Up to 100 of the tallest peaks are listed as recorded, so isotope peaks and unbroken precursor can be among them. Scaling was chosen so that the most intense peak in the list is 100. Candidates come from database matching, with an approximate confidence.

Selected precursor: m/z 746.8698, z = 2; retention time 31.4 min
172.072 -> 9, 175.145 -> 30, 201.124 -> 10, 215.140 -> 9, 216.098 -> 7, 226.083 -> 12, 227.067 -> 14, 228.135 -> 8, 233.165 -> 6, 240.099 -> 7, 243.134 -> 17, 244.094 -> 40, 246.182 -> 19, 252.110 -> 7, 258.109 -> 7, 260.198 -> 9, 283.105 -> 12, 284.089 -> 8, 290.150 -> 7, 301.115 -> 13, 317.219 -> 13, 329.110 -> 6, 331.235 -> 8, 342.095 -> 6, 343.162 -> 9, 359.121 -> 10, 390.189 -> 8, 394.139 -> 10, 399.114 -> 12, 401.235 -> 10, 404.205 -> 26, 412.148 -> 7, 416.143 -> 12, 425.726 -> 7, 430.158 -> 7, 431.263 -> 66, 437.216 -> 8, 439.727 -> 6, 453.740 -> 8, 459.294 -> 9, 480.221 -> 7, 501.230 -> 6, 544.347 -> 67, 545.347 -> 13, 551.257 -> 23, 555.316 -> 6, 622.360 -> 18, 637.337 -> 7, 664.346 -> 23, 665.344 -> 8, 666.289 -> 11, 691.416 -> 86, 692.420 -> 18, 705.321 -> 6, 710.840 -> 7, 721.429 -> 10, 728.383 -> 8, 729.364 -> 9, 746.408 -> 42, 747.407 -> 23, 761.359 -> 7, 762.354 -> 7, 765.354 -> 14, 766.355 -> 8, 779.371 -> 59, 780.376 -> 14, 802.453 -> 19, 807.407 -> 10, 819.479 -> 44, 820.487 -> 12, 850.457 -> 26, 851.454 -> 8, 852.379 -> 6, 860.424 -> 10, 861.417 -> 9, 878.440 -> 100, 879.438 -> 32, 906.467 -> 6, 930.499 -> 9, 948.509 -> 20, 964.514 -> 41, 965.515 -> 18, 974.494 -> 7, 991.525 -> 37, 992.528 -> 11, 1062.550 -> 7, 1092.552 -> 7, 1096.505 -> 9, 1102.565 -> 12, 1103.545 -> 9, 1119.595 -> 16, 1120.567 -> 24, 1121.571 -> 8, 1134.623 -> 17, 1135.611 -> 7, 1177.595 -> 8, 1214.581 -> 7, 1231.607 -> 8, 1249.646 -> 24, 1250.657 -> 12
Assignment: DQDGINEVYQALK
Est. probability: 0.99
Modified residues: none; Formula: C64H101N17O24; Calculated monoisotopic mass: 1491.7205 Da; Intensity explained: 17%; Measured neutral mass: 1491.725 Da; Residues whose order the peaks leave open: D1-Q2, N6-E7, L12-K13
Peaks accounted for:
  964.514 y8
  244.094 b2
  1249.646 y11
  622.360 y5
  965.515 y8 M+1
  1134.623 y10
  227.067 b2-17
  226.083 b2-18
  416.143 b4
  1250.657 y11 M+1
  399.114 b4-17
  721.429 y6
  359.121 b3
  260.198 y2
  459.294 y4
  331.235 y3
  216.098 a2
  342.095 b3-17

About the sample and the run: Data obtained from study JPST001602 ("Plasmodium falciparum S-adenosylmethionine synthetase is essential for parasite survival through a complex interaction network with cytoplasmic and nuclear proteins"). Experimental condition: organism: Plasmodium falciparum; strain: NF54; extract: streptavidin pull-down of biotinylated proteins; method: nanoLC-MS/MS Orbitrap Exploris 480 DDA positive mode. Proteolysis: trypsin. The method of fragmentation was HCD.